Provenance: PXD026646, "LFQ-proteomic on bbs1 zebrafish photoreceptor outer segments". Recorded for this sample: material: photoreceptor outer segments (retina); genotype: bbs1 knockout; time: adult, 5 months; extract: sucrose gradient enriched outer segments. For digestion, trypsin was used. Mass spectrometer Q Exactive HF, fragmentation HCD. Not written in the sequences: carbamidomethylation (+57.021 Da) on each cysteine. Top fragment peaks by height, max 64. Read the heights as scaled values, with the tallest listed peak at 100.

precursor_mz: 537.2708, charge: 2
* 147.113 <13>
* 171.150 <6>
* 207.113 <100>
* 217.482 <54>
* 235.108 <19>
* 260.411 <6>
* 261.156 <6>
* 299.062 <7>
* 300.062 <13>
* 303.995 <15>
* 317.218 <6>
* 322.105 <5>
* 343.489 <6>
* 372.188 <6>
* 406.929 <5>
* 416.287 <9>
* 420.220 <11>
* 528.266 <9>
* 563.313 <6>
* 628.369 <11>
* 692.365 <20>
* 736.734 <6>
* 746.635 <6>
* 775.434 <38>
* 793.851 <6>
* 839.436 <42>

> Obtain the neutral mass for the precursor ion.
1072.527 Da. Working: subtract the proton mass 1.00728 from the m/z, then multiply by 2.

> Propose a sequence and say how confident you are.
1. SFFEM(+15.99)VGLK - 0.99

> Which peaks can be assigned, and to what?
{"y(1)+": 147.113, "y(3)+": 317.218, "y(4)+": 416.287, "y(6)+": 692.365, "y(7)+": 839.436, "y(7)++": 420.220, "b(2)+": 235.108, "y(6)-CH4SO+": 628.369, "y(7)-CH4SO+": 775.434, "a(2)+": 207.113, "p-H2O++": 528.266}

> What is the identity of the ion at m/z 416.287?
m/z 416.287, ion y(4)+, the last 4 residues (VGLK), charge 1+.

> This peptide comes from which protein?
Parvalbumin 6 isoform X1 (pvalb6, A0AC58IIH2), residues 122 to 130.

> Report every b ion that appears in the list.
b2.

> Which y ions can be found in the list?
y1, y3, y4, y6 and y7.